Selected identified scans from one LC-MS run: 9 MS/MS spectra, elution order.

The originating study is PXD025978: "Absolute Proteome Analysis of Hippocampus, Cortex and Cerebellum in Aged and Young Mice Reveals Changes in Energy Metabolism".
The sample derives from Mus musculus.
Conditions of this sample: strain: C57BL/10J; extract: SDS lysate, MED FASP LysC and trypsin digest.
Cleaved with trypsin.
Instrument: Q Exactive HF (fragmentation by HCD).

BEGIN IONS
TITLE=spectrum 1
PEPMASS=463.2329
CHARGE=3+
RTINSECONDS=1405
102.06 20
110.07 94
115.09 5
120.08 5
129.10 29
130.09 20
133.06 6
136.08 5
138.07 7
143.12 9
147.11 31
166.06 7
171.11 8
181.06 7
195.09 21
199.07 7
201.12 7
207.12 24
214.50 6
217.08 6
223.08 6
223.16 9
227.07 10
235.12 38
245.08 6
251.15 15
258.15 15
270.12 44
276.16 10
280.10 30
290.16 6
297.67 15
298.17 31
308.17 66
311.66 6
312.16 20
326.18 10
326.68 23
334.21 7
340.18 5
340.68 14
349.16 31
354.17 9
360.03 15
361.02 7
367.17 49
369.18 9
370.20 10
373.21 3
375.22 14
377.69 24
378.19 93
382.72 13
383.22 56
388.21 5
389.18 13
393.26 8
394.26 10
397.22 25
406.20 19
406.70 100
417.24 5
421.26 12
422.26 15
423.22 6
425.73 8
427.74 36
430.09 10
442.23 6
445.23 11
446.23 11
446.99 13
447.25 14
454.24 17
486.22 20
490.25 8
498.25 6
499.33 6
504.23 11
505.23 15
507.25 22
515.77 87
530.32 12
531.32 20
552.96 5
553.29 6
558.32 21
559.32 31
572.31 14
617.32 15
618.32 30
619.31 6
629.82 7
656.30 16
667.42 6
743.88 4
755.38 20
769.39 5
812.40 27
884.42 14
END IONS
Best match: EDIGQRQADVEK 0.99
Modified residues: none
Matched intensity: 17%
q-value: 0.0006
Labelled peaks: 102.06: a1, 129.10: y1-H2O, 130.09: y1-NH3, 147.11: y1, 217.08: a2, 227.07: b2-H2O, 245.08: b2, 258.15: y2-H2O, 276.16: y2, 375.22: y3, 423.22: y7(2+), 490.25: y4, 507.25: y9-NH3(2+), 515.77: y9(2+), 572.31: y10(2+), 629.82: y11(2+)

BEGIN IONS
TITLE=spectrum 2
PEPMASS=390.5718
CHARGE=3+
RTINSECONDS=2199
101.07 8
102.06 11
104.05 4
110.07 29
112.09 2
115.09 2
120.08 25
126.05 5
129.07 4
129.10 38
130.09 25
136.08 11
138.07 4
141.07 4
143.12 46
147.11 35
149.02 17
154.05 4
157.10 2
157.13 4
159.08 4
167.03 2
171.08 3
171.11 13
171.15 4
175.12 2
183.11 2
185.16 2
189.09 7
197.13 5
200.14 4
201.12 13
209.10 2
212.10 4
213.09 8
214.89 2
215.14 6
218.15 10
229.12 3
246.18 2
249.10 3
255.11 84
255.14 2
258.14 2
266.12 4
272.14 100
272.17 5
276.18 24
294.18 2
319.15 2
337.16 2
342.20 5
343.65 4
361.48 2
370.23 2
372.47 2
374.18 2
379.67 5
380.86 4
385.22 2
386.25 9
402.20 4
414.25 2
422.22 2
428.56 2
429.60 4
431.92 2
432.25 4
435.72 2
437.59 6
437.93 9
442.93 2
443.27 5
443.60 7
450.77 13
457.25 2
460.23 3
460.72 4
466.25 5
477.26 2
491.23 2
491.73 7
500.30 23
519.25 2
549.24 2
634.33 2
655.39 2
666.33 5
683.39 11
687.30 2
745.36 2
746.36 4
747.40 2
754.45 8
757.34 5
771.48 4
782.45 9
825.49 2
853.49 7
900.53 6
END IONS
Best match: AVVEGRLQVAK 0.99
Modified residues: none
Matched intensity: 34%
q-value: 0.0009
Labelled peaks: 101.07: immonium Q, 102.06: immonium E, 112.09: immonium R-NH3, 129.10: y1-H2O, 130.09: y1-NH3, 143.12: a2, 147.11: y1, 171.11: b2, 200.14: y2-H2O, 201.12: y2-NH3, 218.15: y2, 386.25: y7(2+), 450.77: y8(2+), 500.30: y9(2+), 754.45: y7-NH3, 771.48: y7, 825.49: a8, 853.49: b8, 900.53: y8

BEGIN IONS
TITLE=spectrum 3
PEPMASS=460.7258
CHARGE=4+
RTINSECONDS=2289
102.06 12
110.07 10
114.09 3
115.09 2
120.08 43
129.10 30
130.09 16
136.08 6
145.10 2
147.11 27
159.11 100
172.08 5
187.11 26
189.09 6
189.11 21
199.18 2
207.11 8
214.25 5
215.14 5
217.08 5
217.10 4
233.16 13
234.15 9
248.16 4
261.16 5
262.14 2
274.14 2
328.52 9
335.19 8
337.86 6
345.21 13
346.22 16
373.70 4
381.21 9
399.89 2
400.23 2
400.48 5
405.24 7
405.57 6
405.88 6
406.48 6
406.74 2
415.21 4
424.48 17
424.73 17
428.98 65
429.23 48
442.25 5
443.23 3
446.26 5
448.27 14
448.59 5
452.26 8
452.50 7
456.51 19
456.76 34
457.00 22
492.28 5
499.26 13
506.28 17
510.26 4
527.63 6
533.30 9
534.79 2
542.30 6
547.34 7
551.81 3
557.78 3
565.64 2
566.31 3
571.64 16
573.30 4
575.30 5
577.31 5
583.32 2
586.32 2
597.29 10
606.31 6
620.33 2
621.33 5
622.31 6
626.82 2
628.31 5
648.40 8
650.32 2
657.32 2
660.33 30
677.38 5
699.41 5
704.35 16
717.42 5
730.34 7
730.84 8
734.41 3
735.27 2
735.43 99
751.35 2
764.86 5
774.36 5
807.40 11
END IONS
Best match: FDRVSRLHCESESFK 0.90
Modified residues: none
Matched intensity: 24%
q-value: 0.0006
Labelled peaks: 102.06: immonium E, 110.07: immonium H, 120.08: immonium F, 129.10: y1-H2O, 130.09: y1-NH3, 147.11: y1, 337.86: b8(3+), 381.21: y3, 415.21: b10(3+), 429.23: b7-NH3(2+), 506.28: b8(2+), 510.26: y4, 557.78: b9(2+), 597.29: y5, 622.31: b10(2+), 730.34: b12(2+), 730.84: b12(2+) 13C, 764.86: b13-H2O(2+)

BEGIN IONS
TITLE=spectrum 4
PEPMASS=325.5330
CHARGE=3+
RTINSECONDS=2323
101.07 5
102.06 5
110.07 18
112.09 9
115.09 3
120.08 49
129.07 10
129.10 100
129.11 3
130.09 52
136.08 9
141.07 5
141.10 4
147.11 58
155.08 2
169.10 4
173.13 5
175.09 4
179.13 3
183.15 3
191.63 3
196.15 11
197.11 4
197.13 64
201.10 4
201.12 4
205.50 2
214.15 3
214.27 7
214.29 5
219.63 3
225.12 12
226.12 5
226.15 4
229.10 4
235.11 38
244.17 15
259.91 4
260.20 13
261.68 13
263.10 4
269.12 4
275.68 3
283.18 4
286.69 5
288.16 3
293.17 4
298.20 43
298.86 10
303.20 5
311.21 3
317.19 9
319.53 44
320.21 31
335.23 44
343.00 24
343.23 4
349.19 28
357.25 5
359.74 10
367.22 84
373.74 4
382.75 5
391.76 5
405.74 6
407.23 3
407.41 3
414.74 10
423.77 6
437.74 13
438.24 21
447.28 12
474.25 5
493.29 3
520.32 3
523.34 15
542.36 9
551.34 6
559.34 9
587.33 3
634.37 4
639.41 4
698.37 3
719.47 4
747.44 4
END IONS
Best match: QLGRIM[Oxidation]LK 0.99
Modified residues: oxidation on M6
Matched intensity: 48%
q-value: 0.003
Labelled peaks: 101.07: a1, 112.09: immonium R-NH3, 129.10: y1-H2O, 129.11: immonium R, 130.09: y1-NH3, 147.11: y1, 214.15: a2, 219.63: b4-NH3(2+), 225.12: b2-NH3, 260.20: y2, 275.68: b5-H2O(2+), 319.53: parent-H2O(3+), 335.23: y6-CH4SO(2+), 343.23: y3-CH4SO, 349.19: b6-H2O(2+), 367.22: y6(2+), 391.76: y7-CH4SO(2+), 405.74: b7-H2O(2+), 407.23: y3, 414.74: b7(2+), 423.77: y7(2+), 438.24: b4-NH3, 474.25: internal-GRIM[Oxidation], 520.32: y4, 551.34: b5-NH3, 698.37: b6-NH3

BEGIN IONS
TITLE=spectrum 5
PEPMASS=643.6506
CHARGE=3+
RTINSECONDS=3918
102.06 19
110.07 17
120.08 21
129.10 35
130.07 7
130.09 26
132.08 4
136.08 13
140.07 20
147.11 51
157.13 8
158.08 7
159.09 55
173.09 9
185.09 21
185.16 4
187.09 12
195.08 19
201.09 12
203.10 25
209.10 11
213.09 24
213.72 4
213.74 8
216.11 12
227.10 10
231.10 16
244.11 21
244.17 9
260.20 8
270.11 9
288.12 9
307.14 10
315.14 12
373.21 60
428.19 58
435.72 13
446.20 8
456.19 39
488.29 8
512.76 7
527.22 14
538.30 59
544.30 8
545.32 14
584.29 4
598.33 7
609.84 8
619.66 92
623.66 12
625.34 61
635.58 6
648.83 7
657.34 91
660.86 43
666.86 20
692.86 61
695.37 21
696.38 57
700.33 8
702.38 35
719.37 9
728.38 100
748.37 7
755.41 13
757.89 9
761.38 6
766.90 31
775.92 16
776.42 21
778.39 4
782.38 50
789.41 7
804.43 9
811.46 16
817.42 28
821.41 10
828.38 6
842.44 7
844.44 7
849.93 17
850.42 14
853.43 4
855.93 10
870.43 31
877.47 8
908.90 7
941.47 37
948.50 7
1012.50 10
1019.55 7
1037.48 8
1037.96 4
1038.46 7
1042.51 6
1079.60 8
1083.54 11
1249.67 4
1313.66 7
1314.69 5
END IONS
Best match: ETGWAAPFM[Oxidation]RAPPGAPEK 0.99
Modified residues: oxidation on M9
Matched intensity: 46%
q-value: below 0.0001
Labelled peaks: 102.06: a1, 120.08: immonium F, 129.10: y1-H2O, 130.09: y1-NH3, 147.11: y1, 159.09: immonium W, 203.10: a2, 213.09: b2-H2O, 231.10: b2, 270.11: b3-H2O, 288.12: b3, 315.14: internal-GWA, 373.21: y3, 456.19: b4-H2O, 625.34: y12-CH4SO(2+), 648.83: y12-NH3(2+), 657.34: y12(2+), 660.86: y13-CH4SO(2+), 692.86: y13(2+), 695.37: y7, 696.38: y14-CH4SO(2+), 719.37: y14-H2O(2+), 728.38: y14(2+), 789.41: y15-CH4SO(2+), 821.41: y15(2+), 849.93: y16(2+), 1249.67: y12-CH4SO, 1313.66: y12

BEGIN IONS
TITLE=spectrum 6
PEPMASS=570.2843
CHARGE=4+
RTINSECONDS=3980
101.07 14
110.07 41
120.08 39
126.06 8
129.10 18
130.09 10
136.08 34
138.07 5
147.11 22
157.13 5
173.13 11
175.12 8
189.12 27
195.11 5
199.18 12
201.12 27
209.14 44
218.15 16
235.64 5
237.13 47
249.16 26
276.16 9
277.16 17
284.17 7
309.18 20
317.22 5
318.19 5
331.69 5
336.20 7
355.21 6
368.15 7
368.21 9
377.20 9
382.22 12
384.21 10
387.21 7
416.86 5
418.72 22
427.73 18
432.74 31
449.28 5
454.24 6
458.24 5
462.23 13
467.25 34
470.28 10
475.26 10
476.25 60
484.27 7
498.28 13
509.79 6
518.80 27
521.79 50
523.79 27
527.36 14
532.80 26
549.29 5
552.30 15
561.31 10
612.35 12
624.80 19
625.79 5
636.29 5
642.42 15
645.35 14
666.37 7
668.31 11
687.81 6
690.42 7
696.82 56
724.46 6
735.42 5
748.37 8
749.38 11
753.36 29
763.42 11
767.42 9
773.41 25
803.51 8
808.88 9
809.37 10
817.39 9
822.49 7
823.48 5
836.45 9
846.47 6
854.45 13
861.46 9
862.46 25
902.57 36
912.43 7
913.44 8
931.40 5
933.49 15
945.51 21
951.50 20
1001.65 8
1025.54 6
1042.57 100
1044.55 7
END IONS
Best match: AARQAFQIGSPWRTMDASER 0.90
Modified residues: none
Matched intensity: 17%
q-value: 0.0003
Labelled peaks: 101.07: immonium Q, 120.08: immonium F, 175.12: y1, 387.21: b7(2+), 416.86: y10(3+), 462.23: y4, 498.28: b5, 624.80: y10(2+), 645.35: b6, 668.31: y11(2+), 687.81: y12-H2O(2+), 696.82: y12(2+), 753.36: y13(2+), 773.41: b7, 808.88: y14-NH3(2+), 817.39: y14(2+)
Probable second peptide in the scan: HVVLYPLVAK, 2+, precursor 569.85. Ions: 147.11: y1, 218.15: y2, 237.13: b2, 317.22: y3, 336.20: b3, 527.36: y5, 612.35: b5, 690.42: y6, 822.49: b7, 902.57: y8, 1001.65: y9

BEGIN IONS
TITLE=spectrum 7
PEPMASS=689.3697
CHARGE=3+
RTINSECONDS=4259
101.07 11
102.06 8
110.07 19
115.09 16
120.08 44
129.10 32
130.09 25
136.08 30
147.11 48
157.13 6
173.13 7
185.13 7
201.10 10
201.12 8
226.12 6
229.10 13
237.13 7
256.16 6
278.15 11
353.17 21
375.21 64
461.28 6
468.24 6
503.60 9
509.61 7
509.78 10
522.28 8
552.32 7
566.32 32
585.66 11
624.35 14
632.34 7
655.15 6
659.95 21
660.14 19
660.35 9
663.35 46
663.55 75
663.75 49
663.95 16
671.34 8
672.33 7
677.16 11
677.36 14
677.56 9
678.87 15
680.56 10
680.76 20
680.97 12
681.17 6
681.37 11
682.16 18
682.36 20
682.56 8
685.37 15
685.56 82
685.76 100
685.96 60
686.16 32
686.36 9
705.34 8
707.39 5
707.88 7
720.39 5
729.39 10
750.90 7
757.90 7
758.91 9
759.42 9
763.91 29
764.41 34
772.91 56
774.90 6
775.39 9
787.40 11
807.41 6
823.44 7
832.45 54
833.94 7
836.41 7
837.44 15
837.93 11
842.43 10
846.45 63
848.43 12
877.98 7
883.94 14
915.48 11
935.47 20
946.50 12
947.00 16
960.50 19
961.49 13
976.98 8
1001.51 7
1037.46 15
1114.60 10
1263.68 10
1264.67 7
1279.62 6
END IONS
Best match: GGRYRDTVLLPQTSFPMK 0.99
Modified residues: none
Matched intensity: 36%
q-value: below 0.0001
Labelled peaks: 101.07: immonium Q, 120.08: immonium F, 129.10: y1-H2O, 130.09: y1-NH3, 136.08: immonium Y, 147.11: y1, 278.15: y2, 353.17: b6(2+), 375.21: y3, 468.24: y8(2+), 509.78: b9(2+), 522.28: y4, 566.32: b10(2+), 678.87: b12(2+), 705.34: b6, 720.39: b13-H2O(2+), 729.39: b13(2+), 763.91: b14-H2O(2+), 764.41: b14-H2O(2+) 13C, 772.91: b14(2+), 837.44: b15-H2O(2+), 837.93: b15-NH3(2+), 846.45: b15(2+), 935.47: y8, 960.50: b17(2+), 1001.51: b9-NH3, 1114.60: b10-NH3

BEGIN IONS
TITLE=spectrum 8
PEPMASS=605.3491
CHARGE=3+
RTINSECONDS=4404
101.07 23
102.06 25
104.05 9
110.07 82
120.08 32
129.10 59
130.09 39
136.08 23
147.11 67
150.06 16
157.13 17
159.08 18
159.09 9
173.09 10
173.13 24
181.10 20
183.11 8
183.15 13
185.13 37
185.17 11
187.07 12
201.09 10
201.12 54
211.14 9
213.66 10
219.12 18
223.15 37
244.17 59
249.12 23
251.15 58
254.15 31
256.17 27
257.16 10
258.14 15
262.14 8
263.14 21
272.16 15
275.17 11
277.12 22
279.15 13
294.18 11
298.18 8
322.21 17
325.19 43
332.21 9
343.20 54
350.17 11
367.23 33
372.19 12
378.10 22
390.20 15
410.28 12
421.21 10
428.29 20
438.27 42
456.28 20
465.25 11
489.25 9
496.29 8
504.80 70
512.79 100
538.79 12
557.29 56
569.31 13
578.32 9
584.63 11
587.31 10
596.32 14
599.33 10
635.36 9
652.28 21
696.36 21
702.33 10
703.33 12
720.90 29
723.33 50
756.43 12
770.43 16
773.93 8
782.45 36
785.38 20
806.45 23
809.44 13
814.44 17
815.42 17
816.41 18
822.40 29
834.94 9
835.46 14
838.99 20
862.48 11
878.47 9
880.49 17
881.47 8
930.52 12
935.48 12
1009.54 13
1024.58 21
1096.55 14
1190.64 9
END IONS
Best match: HLVDLLDHRVLEVQK 0.99
Modified residues: none
Matched intensity: 30%
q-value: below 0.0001
Labelled peaks: 101.07: immonium Q, 102.06: immonium E, 110.07: immonium H, 129.10: y1-H2O, 130.09: y1-NH3, 147.11: y1, 223.15: a2, 251.15: b2, 257.16: y2-H2O, 258.14: y2-NH3, 275.17: y2, 332.21: b3-H2O, 465.25: b4, 496.29: y8-NH3(2+), 504.80: y8(2+), 720.90: b12(2+), 770.43: b13(2+), 773.93: y13-NH3(2+), 782.45: y13(2+), 806.45: b7, 838.99: y14(2+)

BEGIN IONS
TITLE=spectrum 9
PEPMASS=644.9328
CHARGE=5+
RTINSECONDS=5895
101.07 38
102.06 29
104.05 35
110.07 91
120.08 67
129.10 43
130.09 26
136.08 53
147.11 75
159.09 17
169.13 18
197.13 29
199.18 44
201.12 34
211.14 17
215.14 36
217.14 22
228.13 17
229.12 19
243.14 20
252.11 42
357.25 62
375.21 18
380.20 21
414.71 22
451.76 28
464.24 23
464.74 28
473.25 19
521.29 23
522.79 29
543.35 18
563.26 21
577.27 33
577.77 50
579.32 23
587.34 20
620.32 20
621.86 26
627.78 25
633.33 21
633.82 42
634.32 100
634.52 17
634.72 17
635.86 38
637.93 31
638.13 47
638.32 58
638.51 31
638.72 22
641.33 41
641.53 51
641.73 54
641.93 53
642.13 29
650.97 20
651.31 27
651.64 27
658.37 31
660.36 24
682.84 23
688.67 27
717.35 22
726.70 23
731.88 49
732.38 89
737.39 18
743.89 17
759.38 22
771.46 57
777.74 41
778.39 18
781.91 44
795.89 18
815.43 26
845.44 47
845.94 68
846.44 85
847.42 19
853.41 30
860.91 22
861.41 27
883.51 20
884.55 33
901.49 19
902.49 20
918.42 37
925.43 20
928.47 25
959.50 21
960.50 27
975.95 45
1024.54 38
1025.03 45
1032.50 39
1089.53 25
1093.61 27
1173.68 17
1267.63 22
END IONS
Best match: NHGVLHTSVVLLTEMCERSPDMLAHFRK 0.99
Modified residues: none
Matched intensity: 42%
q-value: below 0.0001
Labelled peaks: 102.06: immonium E, 104.05: immonium M, 110.07: immonium H, 120.08: immonium F, 129.10: y1-H2O, 130.09: y1-NH3, 147.11: y1, 252.11: b2, 380.20: b7(2+), 414.71: b8-H2O(2+), 451.76: y7(2+), 464.24: b9-H2O(2+), 464.74: b9-NH3(2+), 473.25: b9(2+), 521.29: b5, 522.79: b10(2+), 579.32: b11(2+), 587.34: y4, 635.86: b12(2+), 641.33: parent-H2O(5+), 641.53: parent-NH3(5+), 641.73: parent-NH3(5+) 13C, 641.93: parent-NH3(5+) 13C2, 642.13: parent-NH3(5+) 13C3, 650.97: y16(3+), 651.31: y16(3+) 13C, 658.37: y5, 688.67: y17(3+), 743.89: y12(2+), 759.38: b7, 771.46: y6, 846.44: b8, 860.91: y14(2+), 861.41: y14(2+) 13C, 902.49: y7, 925.43: y15(2+), 928.47: b9-NH3, 975.95: y16(2+), 1032.50: y17(2+)